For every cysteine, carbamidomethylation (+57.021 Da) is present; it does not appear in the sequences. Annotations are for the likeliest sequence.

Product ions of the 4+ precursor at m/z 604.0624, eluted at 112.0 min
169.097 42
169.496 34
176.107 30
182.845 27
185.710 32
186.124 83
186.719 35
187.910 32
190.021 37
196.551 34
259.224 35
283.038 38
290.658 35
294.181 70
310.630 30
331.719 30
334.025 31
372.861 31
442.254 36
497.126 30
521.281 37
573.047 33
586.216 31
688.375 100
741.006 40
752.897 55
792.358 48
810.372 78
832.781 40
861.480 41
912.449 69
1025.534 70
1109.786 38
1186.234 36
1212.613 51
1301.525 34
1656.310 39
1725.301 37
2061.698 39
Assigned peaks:
* 186.124 = a2
* 294.181 = y2
* 521.281 = b5
* 688.375 = y11^2
* 752.897 = y12^2
* 792.358 = b8-H2O
* 810.372 = b8
What it could be:
  NVVHASDSVEGAQREIQLWFK - high
PTMs: none
Elemental formula: C107H165N31O33
Calculated mass: 2412.2186 Da
Matched intensity: 28%
Bond coverage: 5 of 20
Protein's organism: Sparus aurata
Neutral mass: 2412.220 Da
Stretches of unproven order: N1-A5, S6-S8, G11-W19, F20-K21

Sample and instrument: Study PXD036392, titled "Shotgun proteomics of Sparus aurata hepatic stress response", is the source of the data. The specimen is from Sparus aurata. Protease: trypsin. MS used: Q Exactive.